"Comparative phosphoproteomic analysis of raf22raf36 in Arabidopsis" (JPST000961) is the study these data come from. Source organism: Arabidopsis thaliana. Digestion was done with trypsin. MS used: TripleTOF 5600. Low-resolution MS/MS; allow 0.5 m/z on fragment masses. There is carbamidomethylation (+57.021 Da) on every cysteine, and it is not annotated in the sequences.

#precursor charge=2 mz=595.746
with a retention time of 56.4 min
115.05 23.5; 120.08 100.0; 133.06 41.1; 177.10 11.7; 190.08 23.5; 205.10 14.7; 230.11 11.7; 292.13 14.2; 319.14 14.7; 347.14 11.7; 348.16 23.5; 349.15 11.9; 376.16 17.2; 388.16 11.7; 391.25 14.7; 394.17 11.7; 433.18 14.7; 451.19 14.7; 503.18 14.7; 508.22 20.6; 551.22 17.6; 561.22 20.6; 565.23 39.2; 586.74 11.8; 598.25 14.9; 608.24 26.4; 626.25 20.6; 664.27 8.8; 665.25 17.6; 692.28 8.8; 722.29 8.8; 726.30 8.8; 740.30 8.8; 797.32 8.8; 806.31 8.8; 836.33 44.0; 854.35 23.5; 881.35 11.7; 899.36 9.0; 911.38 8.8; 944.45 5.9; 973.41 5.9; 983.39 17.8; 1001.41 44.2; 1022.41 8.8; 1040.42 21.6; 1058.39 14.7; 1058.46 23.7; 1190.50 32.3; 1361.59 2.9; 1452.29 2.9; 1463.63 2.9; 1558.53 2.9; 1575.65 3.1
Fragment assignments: none made
Possible sequences: not identified